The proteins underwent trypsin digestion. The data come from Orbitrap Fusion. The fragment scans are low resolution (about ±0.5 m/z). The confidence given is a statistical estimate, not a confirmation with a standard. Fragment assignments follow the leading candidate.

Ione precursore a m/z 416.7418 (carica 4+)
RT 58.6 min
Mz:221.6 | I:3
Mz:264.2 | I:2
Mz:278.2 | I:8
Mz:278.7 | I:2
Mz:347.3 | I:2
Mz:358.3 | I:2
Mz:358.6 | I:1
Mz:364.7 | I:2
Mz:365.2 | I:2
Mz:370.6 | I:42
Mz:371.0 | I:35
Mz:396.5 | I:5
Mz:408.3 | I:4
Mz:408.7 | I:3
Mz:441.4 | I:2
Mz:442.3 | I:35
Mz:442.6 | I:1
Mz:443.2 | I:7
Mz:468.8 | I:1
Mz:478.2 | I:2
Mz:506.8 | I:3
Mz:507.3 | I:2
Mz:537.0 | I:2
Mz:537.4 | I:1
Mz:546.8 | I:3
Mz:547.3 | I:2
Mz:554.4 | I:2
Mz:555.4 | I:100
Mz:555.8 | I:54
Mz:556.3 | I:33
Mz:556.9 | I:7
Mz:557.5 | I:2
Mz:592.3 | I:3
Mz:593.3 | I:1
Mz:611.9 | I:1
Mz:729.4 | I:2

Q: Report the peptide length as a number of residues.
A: Residue count: 12.

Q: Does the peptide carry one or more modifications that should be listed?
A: Yes - a TMTpro tag on the N-terminus.

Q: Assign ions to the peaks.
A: b1^2 at 221.6, b2^2 at 278.2, y10^3 at 370.6, y11^3 at 408.3, b1 at 442.3, y9^2 at 506.8, b7^2 at 537.0, b2 or y10^2 at 555.4, y5 at 592.3, y5 iso1 at 593.3

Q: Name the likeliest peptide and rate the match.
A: (+304.21)-HIPGLIHNMTAR
How sure: confident, 98%
Next best: none

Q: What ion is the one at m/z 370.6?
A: That's y10^3 at m/z 370.6, in other words the last 10 residues (PGLIHNMTAR), charge 3+.

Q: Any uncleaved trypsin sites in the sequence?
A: No, none.

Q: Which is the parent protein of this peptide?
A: Extracellular matrix protein 1 (ECM1, A0A5K1UPK1), residues 464 to 475.